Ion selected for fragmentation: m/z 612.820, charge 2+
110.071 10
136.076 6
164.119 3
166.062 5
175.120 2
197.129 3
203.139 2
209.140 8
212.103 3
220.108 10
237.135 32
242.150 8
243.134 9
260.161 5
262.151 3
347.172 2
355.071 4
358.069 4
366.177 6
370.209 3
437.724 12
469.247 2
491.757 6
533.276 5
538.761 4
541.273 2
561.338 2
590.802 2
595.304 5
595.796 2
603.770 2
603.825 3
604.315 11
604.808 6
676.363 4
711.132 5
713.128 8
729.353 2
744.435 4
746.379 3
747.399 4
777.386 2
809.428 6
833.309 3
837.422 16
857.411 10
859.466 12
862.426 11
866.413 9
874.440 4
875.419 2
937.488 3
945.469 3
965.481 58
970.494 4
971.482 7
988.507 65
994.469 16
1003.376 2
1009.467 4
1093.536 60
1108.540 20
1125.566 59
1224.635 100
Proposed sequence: VHEDRSIQQI [99%]
Modified residues: none
Chemical formula: C51H85N17O18
Calculated monoisotopic mass: 1223.6258 Da
Explained intensity: 71%
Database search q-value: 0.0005
Protein match: Inhibitor of nuclear factor kappa-B kinase subunit epsilon (IKBKE, Q14164)
Taxon: Homo sapiens
Fragment assignments:
- H immonium, 110.071
- a2+, 209.140
- b2+, 237.135
- y2-H2O+, 242.150
- y2-NH3+, 243.134
- y2+, 260.161
- b3+, 366.177
- y3-H2O+, 370.209
- b9-NH3++, 538.761
- y6+, 744.435
- a7+, 809.428
- b7+, 837.422
- y7+, 859.466
- a8+, 937.488
- b8+, 965.481
- y8-H2O+, 970.494
- y8-NH3+, 971.482
- y8+, 988.507
- b9+, 1093.536
- y9-NH3+, 1108.540
- y9+, 1125.566
- parent+, 1224.635

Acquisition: Derived from Homo sapiens. The sample: material: primary tumor tissue (colon); clinical group: colorectal adenocarcinoma; extract: HLA class I peptides (W6/32 immunoprecipitation). The experiment did not involve protease digestion of the sample. Instrument = Orbitrap Ascend.